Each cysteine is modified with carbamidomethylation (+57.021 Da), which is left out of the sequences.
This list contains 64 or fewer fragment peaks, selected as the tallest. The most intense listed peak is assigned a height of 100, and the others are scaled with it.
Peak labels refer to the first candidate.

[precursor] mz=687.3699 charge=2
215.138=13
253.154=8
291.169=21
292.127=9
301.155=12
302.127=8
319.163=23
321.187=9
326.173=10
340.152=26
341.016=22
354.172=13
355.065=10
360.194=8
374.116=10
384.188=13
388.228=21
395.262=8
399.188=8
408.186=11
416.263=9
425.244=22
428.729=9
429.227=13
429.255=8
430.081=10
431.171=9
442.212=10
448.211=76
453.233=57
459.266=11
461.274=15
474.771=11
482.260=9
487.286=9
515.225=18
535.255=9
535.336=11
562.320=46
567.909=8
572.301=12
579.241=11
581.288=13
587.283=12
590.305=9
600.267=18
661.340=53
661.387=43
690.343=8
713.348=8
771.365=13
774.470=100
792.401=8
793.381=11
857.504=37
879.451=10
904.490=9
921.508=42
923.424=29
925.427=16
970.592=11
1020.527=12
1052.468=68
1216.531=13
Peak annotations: {"340.152": "b(3)", "360.194": "VLM(+15.99) internal", "453.233": "b(4)", "461.274": "y(4)", "562.320": "y(5)", "600.267": "b(5)", "661.387": "y(6)", "713.348": "b(6)", "774.470": "y(7)", "857.504": "y(8)-CH4SO", "904.490": "y(8)-NH3", "921.508": "y(8)", "970.592": "y(9)-CH4SO"}
Sequence: (-17.03)-QEVLM(+15.99)LVTNSLK
Reliability: high
Modified residues: cyclisation to pyroglutamate on the N-terminus and oxidation on M5
Mass error: -1.4 ppm
Residues the ladder does not order: Q1-V3, N9-K12

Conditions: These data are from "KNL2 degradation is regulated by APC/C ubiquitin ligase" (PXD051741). Source species: Arabidopsis thaliana. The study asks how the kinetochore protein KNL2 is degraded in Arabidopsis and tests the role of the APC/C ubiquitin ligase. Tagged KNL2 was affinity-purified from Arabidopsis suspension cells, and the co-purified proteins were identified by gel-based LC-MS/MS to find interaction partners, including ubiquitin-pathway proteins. GS-tagged KNL2 was affinity-purified on IgG magnetic beads from PSB-D cell extracts, separated by SDS-PAGE, and the gel lanes were sliced and digested in-gel with trypsin. Peptides were run on a C18 nanoLC coupled to a maXis plus UHR-QTOF with DDA and CID. The sample: extract: IgG bead affinity purification, in-gel tryptic digest. Enzyme used for proteolysis: trypsin. Mass spectrometer: maXis.